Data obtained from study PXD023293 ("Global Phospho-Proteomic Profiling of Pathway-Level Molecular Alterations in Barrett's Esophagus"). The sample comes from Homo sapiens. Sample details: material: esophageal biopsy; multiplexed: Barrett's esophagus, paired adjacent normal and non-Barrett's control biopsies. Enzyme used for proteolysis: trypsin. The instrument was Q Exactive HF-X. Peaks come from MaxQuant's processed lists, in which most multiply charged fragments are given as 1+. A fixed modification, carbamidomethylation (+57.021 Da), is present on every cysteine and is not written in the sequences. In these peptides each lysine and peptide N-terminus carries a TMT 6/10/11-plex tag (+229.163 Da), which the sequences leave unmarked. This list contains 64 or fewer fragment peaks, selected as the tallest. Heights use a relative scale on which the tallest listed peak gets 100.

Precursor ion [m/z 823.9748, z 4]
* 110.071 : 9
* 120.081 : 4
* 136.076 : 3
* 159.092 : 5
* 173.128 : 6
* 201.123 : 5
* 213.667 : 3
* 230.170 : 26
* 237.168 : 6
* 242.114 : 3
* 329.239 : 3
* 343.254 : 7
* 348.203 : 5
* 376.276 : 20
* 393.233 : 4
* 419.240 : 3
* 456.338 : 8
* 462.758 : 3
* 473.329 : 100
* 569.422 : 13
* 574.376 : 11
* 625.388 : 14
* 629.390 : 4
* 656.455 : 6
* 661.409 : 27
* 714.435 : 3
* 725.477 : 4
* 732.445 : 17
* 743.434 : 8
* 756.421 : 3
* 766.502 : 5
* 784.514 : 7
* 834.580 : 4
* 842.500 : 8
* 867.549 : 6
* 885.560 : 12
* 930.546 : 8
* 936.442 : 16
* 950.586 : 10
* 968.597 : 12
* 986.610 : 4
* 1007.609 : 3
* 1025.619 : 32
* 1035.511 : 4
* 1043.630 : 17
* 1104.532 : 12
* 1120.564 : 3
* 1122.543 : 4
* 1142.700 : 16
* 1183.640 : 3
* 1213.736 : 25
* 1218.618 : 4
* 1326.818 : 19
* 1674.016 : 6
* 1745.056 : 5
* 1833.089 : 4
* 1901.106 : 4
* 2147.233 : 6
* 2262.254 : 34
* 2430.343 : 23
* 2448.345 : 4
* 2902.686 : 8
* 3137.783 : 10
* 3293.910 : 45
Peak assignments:
110.071,immonium H
173.128,internal LS-28
201.123,internal LS
230.170,whole tag
237.168,y2^2+
343.254,b1
348.203,internal PLH
376.276,y1
419.240,internal PLHA
456.338,b2
473.329,y2
569.422,b3
574.376,y3
656.455,b4
661.409,y4
714.435,y5-18
732.445,y5
766.502,b5-18
784.514,b5
867.549,b6-18
885.560,b6
968.597,b7-18
986.610,b7
1025.619,b8-18
1043.630,b8
1142.700,b9
1213.736,b10
1326.818,b11
1674.016,b14
1745.056,b15
1901.106,b17-18
2147.233,b19
2262.254,b20
2430.343,b22-18
2448.345,b22
Rank 1: ILLSQTTGVAIPLHASSLDDVSLASTPK, almost certain
Mods: only the fixed ones
Chemical formula: C141[13C]8H252N34[15N]2O46
Theoretical neutral mass: 3291.8696 Da
Mass error: +0.2 ppm
Cleavages seen: 21 of 27
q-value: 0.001
Observed mass: 3291.870 Da